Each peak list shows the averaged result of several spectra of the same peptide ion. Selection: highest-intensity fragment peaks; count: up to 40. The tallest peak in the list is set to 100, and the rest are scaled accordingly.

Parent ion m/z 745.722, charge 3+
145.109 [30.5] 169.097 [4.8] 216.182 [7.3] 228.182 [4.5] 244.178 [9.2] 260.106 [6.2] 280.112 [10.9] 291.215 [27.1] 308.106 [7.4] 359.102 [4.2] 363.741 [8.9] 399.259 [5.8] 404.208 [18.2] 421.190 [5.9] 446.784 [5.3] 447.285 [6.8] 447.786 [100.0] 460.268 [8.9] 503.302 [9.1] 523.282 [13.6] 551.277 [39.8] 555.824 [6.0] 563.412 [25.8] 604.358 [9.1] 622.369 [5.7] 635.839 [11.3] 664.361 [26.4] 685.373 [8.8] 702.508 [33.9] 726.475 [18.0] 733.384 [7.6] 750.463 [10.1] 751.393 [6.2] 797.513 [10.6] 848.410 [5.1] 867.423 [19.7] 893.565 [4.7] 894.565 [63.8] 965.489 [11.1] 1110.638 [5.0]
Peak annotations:
y1 +K(+144.10): 291.215
y2 +K(+144.10): 563.412
y3 +Y: 726.475
y3(2+): 363.741
y4 +A: 797.513
y4(2+): 399.259
y5 +P: 894.565
y5(2+): 447.786
y7 +SE: 1110.638
y7(2+): 555.824
y8(2+) +C(+57.02): 635.839
y9(2+) +V: 685.373
b1 +(+144.10)-V: 244.178
b2 +C(+57.02): 404.208
b3 +F: 551.277
b4 +L: 664.361
b5 +S: 751.393
b7 +DV: 965.489
y6-H2O(2+): 503.302
b5-H2O: 733.384
b6-H2O: 848.410
a1: 216.182
a3: 523.282
int. PA: 169.097
int. VC(+57.02): 260.106
int. C(+57.02)F-CO: 280.112
int. C(+57.02)F: 308.106
int. C(+57.02)FL: 421.190
int. PAYK(+144.10): 604.358
intact tag: 145.109
Candidate: (+144.10)-VC(+57.02)FLSDVC(+57.02)SEPAYK(+144.10)K(+144.10) 0.99
Modified residues: an iTRAQ 4-plex tag on the N-terminus, carbamidomethylation on C2, carbamidomethylation on C8, an iTRAQ 4-plex tag on K14 and an iTRAQ 4-plex tag on K15
Explained intensity: 83%
Cleavages seen: 13 of 14
Source protein: Small ribosomal subunit protein eS12 (RPS12, O97249)
Location: 56-70

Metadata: The sample under study is from Plasmodium falciparum. Fragmentation used: HCD.